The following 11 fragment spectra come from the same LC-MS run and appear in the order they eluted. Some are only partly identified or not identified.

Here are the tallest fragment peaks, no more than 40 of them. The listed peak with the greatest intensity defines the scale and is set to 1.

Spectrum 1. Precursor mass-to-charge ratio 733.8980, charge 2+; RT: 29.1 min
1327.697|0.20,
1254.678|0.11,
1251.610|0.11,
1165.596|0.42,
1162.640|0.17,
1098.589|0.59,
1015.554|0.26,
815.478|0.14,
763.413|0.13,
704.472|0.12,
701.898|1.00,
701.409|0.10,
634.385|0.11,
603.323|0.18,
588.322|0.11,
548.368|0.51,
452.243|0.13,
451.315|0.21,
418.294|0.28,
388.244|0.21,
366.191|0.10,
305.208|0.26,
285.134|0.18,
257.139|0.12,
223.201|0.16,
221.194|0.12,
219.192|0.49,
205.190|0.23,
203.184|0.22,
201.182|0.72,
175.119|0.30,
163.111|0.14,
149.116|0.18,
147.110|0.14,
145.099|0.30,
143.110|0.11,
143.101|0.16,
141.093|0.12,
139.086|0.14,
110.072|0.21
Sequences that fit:
1. [iTRAQ8plex]-M[Oxidation]AELVGTAAGAR	leaning, 65%
Neutral mass: 1465.781 Da
Assignments: 175.119 = y1; 452.243 = b1; 603.323 = y7; 701.409 = b4-64; 701.898 = p-64^2+; 815.478 = y9; 1015.554 = y11

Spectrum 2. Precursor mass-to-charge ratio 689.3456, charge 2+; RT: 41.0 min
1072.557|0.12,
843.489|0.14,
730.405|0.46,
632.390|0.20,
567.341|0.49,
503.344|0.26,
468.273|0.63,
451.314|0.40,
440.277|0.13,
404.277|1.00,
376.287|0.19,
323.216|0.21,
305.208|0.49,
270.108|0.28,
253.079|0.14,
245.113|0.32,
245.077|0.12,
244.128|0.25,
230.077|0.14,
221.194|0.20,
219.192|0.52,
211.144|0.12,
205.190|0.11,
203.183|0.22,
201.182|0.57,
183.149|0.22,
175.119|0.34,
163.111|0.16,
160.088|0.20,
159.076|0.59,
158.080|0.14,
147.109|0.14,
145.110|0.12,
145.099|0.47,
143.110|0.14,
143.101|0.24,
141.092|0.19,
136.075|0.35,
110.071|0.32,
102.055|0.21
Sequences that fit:
1. [iTRAQ8plex]-YVYLGGDEGT	confident, 99%
Neutral mass: 1376.677 Da
Assignments: 102.055 = y1-18; 136.075 = immonium Y; 159.076 = y2-18; 230.077 = internal GGD; 440.277 = a1; 468.273 = b1; 567.341 = b2; 730.405 = b3; 843.489 = b4; 1072.557 = b7

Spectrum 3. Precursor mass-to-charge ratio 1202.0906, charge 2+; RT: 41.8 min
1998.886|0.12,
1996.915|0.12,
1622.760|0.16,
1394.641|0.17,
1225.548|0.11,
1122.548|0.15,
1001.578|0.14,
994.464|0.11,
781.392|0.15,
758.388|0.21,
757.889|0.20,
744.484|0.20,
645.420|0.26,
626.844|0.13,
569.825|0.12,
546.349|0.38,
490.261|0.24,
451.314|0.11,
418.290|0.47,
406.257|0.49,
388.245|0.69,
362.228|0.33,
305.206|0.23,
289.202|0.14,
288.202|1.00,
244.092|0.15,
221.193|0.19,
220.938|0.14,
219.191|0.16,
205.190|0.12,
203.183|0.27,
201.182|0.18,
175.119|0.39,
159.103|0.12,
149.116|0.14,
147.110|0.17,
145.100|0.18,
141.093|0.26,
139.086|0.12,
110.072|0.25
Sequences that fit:
1. [iTRAQ8plex]-TPYDQVAVTENFQDSDIR as its M+1 isotope	fairly confident, 90%
Neutral mass: 2402.167 Da (M+1 peak)
Assignments: 175.119 = y1; 288.202 = y2; 406.257 = b1; 490.261 = y4; 781.392 = b4; 994.464 = y8; 1394.641 = y12; 1996.915 = y17

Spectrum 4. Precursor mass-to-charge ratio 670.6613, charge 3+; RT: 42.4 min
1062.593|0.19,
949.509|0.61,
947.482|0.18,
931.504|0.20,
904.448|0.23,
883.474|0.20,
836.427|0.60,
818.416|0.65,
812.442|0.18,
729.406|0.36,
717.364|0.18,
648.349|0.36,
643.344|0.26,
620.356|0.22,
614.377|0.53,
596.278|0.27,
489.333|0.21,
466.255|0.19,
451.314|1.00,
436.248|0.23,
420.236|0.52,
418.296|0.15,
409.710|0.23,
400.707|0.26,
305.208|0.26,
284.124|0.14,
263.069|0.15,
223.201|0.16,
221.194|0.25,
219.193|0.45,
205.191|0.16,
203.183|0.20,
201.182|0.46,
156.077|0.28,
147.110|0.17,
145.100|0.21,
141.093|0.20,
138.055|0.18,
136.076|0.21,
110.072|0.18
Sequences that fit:
1. [iTRAQ8plex]-MC[Carbamidomethyl]PGEQVFNPIEER	tentative, 45%
Neutral mass: 2008.962 Da
Assignments: 436.248 = b1; 596.278 = b2; 643.344 = y5; 904.448 = y7

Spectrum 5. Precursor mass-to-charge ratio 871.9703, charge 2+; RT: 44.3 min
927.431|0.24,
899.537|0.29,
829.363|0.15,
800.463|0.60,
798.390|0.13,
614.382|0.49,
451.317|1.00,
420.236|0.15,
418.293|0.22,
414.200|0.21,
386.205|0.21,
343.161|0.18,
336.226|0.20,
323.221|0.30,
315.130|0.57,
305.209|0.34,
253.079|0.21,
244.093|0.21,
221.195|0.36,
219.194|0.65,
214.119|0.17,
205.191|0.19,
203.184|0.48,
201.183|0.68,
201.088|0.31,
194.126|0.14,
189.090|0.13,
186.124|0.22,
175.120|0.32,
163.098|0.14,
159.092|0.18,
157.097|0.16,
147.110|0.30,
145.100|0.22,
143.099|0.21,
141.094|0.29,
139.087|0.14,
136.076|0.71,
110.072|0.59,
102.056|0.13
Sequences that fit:
1. AENVESTLVWYK[iTRAQ8plex]	confident, 99%
Neutral mass: 1741.926 Da
Assignments: 102.056 = immonium E; 136.076 = immonium Y; 159.092 = immonium W; 201.088 = b2; 315.130 = b3; 343.161 = internal ENV; 386.205 = a4; 414.200 = b4; 451.317 = y1; 614.382 = y2; 800.463 = y3; 899.537 = y4

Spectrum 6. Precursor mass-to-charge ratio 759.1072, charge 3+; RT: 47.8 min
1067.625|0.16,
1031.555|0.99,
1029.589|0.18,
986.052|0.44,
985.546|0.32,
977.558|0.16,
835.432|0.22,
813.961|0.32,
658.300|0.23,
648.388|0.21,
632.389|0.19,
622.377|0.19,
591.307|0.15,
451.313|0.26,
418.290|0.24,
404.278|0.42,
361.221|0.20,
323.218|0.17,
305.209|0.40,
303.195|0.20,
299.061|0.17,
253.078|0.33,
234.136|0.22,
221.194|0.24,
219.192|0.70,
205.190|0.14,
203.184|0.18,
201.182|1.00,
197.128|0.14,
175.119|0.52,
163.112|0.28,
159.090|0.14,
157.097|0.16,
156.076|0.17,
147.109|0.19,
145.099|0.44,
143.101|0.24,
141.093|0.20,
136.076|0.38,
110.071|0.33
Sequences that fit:
1. [iTRAQ8plex]-VLDYK[iTRAQ8plex]P[Oxidation]VMITEVSR as its M+1 isotope	tentative, 40%
2. [iTRAQ8plex]-VLDYK[iTRAQ8plex]PVM[Oxidation]ITEVSR as its M+1 isotope	doubtful, 10%
Positional isomers that this scan does not fully resolve.
Neutral mass: 2274.300 Da (M+1 peak)
Assignments (best match): 136.076 = immonium Y; 175.119 = y1; 361.221 = y3; 404.278 = b1; 591.307 = y5; 632.389 = b3; 835.432 = y7

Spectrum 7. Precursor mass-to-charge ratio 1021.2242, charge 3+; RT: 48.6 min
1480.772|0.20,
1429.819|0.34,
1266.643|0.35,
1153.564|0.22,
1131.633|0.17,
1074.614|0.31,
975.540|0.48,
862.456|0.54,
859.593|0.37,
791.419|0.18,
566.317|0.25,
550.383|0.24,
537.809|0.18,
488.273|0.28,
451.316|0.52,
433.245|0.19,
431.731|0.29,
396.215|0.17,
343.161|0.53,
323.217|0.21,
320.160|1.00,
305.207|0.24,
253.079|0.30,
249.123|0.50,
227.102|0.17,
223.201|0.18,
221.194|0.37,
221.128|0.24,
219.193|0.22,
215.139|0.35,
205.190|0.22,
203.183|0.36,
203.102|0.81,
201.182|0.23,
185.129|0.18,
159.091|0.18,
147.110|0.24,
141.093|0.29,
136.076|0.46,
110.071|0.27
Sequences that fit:
1. [iTRAQ8plex]-SQAEAAIVGMN[Deamidated]GVVPEGGTEPLVVK[iTRAQ8plex]	fairly confident, 85%
Neutral mass: 3060.651 Da
Assignments: 343.161 = internal AEAA; 451.316 = y1; 550.383 = y2; 791.419 = b5; 859.593 = y5; 862.456 = b6; 975.540 = b7; 1074.614 = b8; 1131.633 = b9; 1429.819 = y11

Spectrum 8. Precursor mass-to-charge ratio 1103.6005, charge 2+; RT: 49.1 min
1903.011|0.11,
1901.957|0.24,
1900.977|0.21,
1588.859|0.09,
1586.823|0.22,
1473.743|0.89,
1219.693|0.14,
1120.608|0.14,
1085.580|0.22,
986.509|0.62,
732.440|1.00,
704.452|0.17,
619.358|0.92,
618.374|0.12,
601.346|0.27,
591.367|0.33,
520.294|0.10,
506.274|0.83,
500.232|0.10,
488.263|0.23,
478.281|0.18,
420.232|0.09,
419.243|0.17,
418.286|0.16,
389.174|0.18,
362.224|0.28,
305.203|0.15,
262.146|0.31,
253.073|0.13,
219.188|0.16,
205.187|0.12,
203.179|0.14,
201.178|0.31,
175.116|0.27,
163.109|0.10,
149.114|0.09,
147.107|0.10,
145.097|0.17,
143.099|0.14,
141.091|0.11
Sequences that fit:
1. [iTRAQ8plex]-GGSILPYQVPALNTVESR as its M+1 isotope	fairly confident, 90%
Neutral mass: 2205.186 Da (M+1 peak)
Assignments: 175.116 = y1; 262.146 = y2; 362.224 = b1; 389.174 = internal PYQ; 478.281 = a3; 488.263 = b3-18; 506.274 = b3; 591.367 = a4; 601.346 = b4-18; 619.358 = b4; 704.452 = a5; 732.440 = b5; 986.509 = y9; 1085.580 = y10; 1120.608 = b8; 1473.743 = y13; 1586.823 = y14

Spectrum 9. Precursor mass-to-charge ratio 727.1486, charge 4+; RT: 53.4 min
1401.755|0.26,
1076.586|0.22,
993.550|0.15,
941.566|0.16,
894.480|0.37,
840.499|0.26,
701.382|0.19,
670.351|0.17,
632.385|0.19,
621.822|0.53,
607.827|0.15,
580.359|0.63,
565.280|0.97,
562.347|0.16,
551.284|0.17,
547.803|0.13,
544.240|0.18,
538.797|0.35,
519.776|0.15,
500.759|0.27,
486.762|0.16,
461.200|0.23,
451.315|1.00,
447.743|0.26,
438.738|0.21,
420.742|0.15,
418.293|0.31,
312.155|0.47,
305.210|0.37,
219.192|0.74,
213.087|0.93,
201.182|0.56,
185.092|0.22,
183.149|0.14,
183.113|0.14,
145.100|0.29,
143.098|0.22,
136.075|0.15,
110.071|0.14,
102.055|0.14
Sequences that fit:
1. K[iTRAQ8plex]SSESAVTVPDVPSFETLFEK[iTRAQ8plex]	leaning, 70%
2. [iTRAQ8plex]-KSSESAVTVPDVPSFETLFEK[iTRAQ8plex]	doubtful, 20%
Positional isomers that this scan does not fully resolve.
Neutral mass: 2904.565 Da
Assignments (best match): 102.055 = immonium E; 305.210 = intact tag; 312.155 = internal VPD; 438.738 = b6-18^2+; 447.743 = b6^2+; 451.315 = y1; 461.200 = internal PSFE; 538.797 = b8-18^2+; 547.803 = b8^2+; 562.347 = y2-18; 580.359 = y2; 701.382 = y9^2+; 894.480 = b6; 941.566 = y5; 993.550 = b7; 1076.586 = b8-18; 1401.755 = y9

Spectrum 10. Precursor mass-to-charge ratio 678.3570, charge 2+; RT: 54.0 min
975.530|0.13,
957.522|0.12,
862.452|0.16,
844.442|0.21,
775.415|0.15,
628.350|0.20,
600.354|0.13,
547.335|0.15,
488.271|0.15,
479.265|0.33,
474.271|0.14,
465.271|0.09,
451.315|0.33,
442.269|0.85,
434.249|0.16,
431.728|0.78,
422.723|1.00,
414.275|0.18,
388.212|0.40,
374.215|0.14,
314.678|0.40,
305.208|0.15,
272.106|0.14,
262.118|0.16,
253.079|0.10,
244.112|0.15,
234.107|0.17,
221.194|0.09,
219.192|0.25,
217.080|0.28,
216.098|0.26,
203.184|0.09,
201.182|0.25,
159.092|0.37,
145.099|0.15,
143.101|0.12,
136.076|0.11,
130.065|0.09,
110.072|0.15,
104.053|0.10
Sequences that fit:
1. [iTRAQ8plex]-HWFSLFNT	confident, 99%
Neutral mass: 1354.699 Da
Assignments: 110.072 = immonium H; 159.092 = immonium W; 216.098 = y2-18; 217.080 = y2-17; 234.107 = y2; 262.118 = internal FN; 414.275 = a1; 422.723 = b4-18^2+; 431.728 = b4^2+; 442.269 = b1; 479.265 = b5-18^2+; 488.271 = b5^2+; 600.354 = a2; 628.350 = b2; 775.415 = b3; 844.442 = b4-18; 862.452 = b4; 957.522 = b5-18; 975.530 = b5

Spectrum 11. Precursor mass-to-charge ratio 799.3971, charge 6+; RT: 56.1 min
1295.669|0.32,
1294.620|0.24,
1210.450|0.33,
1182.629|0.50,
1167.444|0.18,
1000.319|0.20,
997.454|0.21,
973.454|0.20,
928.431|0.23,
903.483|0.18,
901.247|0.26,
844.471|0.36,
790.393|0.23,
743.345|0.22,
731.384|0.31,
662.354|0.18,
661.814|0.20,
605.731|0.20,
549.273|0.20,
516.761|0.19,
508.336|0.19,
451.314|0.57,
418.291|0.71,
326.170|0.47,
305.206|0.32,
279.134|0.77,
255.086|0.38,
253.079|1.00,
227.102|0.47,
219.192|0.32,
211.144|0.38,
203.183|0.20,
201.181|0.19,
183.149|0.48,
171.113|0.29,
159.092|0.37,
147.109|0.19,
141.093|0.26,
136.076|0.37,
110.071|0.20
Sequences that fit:
1. [iTRAQ8plex]-GNEQGLEFDLVVAVTDGAADAALDGLHENTEFN[Deamidated]HYGAHGK[iTRAQ8plex]	doubtful, 20%
2. [iTRAQ8plex]-GNEQGLEFDLVVAVTDGAADAALDGLHEN[Deamidated]TEFNHYGAHGK[iTRAQ8plex]	doubtful, 15%
3. [iTRAQ8plex]-GNEQGLEFDLVVAVTDGAADAALDGLHENTEFNHYGAHGK[iTRAQ8plex] as its M+1 isotope	doubtful, 15%
Neutral mass: 4790.339 Da
Assignments (best match): 110.071 = immonium H; 136.076 = immonium Y; 451.314 = y1; 508.336 = y2; 790.393 = b5; 903.483 = b6; 973.454 = y14^2+; 1294.620 = b9

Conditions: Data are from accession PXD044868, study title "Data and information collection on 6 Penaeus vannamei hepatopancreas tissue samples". This sample is of Penaeus vannamei origin. Sample conditions: material: hepatopancreas; treatment: white spot syndrome virus infection; time: 12 h post infection. The protein sample was treated with trypsin for digestion. Measurements were performed with Q Exactive HF as the instrument.